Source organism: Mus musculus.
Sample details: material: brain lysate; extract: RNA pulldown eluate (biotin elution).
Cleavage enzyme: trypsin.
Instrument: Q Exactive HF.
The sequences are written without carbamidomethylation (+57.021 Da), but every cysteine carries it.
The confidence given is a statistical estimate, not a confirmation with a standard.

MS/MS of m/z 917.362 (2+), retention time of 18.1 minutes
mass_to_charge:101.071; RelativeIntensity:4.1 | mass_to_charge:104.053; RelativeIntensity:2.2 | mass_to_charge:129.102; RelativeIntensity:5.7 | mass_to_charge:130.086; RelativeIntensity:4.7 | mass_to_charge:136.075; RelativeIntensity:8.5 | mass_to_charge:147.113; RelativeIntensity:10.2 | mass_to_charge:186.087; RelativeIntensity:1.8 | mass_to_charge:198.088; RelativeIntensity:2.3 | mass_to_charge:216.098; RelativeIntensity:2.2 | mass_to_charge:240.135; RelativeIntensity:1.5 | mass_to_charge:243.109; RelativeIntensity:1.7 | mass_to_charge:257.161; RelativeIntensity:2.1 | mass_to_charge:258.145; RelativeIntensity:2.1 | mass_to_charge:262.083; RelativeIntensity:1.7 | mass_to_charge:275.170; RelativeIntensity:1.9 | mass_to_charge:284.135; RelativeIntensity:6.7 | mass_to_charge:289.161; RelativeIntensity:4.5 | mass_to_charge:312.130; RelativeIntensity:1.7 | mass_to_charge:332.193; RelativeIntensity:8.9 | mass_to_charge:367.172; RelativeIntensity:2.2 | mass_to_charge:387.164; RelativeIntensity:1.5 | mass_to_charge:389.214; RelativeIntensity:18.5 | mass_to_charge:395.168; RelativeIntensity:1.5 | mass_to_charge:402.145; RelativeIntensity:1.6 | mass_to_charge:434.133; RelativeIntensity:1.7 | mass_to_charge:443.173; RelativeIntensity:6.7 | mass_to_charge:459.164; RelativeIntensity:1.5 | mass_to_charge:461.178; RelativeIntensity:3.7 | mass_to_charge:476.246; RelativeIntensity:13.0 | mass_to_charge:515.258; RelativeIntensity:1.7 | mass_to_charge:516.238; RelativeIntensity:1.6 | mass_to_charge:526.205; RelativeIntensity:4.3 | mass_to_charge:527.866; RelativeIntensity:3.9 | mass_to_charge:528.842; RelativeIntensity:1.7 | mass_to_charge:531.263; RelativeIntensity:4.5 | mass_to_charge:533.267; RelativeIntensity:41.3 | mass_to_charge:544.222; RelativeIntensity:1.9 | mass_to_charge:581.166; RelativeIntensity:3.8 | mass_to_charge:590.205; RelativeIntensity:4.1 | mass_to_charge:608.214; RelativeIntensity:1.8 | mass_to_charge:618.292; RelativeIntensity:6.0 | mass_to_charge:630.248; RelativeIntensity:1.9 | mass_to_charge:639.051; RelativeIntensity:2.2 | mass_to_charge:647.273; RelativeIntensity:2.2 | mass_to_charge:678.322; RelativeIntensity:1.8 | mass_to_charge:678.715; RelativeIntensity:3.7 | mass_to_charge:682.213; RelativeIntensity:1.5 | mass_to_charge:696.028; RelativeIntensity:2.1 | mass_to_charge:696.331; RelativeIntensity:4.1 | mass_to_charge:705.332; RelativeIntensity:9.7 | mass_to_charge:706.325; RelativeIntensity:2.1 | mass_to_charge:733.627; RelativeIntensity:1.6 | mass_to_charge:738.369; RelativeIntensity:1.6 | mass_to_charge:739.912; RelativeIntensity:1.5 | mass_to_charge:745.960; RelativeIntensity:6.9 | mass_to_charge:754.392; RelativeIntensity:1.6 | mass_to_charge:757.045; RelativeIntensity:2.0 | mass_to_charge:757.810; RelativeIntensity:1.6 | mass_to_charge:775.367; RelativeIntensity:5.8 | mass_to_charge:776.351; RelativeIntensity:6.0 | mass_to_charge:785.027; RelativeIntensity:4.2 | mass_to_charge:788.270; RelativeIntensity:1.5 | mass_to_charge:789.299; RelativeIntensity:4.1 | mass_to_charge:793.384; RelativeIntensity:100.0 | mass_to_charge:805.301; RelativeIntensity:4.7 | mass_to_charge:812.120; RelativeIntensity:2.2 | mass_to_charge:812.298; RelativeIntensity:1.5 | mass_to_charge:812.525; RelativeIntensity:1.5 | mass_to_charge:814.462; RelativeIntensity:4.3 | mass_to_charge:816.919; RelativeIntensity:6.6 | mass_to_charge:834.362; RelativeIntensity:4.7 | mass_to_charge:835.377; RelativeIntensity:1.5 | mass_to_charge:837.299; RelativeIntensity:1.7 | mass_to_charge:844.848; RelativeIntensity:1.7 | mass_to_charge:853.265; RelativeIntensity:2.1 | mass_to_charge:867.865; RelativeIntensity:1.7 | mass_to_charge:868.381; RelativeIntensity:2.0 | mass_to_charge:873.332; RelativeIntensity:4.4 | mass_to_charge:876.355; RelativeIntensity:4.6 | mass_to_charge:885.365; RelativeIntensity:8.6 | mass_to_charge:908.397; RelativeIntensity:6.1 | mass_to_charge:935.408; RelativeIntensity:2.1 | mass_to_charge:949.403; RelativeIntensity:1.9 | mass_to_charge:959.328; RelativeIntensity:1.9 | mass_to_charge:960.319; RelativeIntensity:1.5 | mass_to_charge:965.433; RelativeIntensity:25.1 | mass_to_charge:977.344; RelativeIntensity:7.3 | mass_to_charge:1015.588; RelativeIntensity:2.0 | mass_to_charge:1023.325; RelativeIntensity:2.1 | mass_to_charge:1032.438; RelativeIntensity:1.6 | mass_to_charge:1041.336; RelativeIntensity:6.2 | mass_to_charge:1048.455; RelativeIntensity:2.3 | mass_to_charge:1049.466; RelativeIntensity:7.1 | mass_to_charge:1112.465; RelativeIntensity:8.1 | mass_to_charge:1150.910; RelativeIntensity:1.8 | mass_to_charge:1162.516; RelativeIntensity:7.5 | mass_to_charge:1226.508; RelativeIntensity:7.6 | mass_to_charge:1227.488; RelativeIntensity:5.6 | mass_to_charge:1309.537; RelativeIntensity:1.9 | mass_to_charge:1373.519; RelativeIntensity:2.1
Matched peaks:
793.384	y8
533.267	y6
965.433	y10
389.214	y4
476.246	y5
147.113	y1
332.193	y3
885.365	precursor-64(2+)
136.075	imm(Y)
1112.465	y11
1226.508	y12
1162.516	y12-64
977.344	b11-64
443.173	b6-18
1041.336	b11
776.351	y8-17
775.367	y8-18
129.102	y1-18
130.086	y1-17
805.301	b9-64
101.071	imm(Q)
590.205	b7-18
696.331	y7
461.178	b6
198.088	int GGT-18
216.098	int GGT
104.053	imm(M)
257.161	y2-18
1023.325	b11-18
258.145	y2-17
275.170	y2
1309.537	y13-64
608.214	b7
186.087	int GQ
678.322	y7-18
262.083	int M(+15.99)N
434.133	int NM(+15.99)GD
515.258	y6-18
243.109	int GGQ
516.238	y6-17
Candidate: MGGGGTM(+15.99)NM(+15.99)GDPYGSGGQK, 65%; or M(+15.99)GGGGTMNM(+15.99)GDPYGSGGQK, 35%
The peaks do not settle the modification site.
Protein: Splicing factor, proline- and glutamine-rich (Sfpq, Q8VIJ6) | Residues: 604-622 | Protein's organism: Mus musculus | Neutral mass: 1832.709 Da